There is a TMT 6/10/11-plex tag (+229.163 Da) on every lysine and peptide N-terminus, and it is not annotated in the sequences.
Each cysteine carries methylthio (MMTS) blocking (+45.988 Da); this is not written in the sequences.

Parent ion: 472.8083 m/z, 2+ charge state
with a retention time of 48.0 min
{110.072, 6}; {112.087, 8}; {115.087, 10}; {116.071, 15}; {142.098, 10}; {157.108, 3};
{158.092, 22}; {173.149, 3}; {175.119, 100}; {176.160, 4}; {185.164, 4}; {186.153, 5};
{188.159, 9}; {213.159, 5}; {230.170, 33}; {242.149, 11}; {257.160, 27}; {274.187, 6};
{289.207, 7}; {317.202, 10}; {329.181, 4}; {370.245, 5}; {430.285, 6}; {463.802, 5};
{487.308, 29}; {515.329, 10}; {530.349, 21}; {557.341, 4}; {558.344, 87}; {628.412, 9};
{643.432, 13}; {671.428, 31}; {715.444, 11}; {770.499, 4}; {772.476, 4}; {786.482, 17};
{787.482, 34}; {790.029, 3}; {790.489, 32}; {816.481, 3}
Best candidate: SLGAIVR [good, 90%] / SIGAIVR [speculative, 5%]
PTMs: only the fixed ones
Precursor error: +0.3 ppm
Residues whose order the peaks leave open: none
Annotation (first sequence): 175.119 y1, 558.344 b4, 230.170 cleaved tag, 671.428 b5, 487.308 b3, 257.160 y2-NH3, 158.092 y1-NH3, 530.349 a4, 643.432 a5, 242.149 LGA internal, 515.329 y5, 317.202 b1, 628.412 y6, 112.087 imm. R-NH3, 289.207 a1, 430.285 b2, 274.187 y2, 370.245 y3-NH3, 463.802 precursor-H2O^2, 213.159 IV internal, 770.499 b6, 185.164 IV-CO internal, 157.108 y1-H2O

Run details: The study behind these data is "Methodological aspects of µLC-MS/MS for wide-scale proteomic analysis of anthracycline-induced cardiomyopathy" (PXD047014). The sample was obtained from Oryctolagus cuniculus. Recorded for this sample: strain: New Zealand White; material: left ventricular myocardium; tmt channels: daunorubicin-treated and saline control, 3 animals each. Peptides were generated by digestion with trypsin. The mass spectrometer used was Q Exactive, with HCD as the fragmentation method.